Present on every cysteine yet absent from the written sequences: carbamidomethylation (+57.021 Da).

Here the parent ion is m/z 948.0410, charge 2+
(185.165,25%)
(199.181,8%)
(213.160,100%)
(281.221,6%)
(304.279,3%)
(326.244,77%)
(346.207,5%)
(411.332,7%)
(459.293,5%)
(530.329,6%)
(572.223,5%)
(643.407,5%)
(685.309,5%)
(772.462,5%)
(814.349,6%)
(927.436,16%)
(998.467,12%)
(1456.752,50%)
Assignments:
| m/z | ion |
|---|---|
| 346.207 | y(3) +QAK |
| 459.293 | y(4) +I |
| 530.329 | y(5) +A |
| 643.407 | y(6) +I |
| 772.462 | y(7) +E |
| 1456.752 | y(13) |
| 213.160 | b(2) +VL |
| 326.244 | b(3) +L |
| 185.165 | a(2) |
| 572.223 | internal PTDEE |
| 685.309 | internal PTDEEL |
Best match: VLLIPTDEELEIAIQAK (70%); or VLLIPTDEELEIALQAK (30%)
The sequence fits with Ile and with Leu.
Precursor neutral mass: 1894.067 Da

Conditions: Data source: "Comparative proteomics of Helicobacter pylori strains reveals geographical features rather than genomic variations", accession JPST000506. Conditions of this sample: organism: Helicobacter pylori. Protein digestion was performed with trypsin.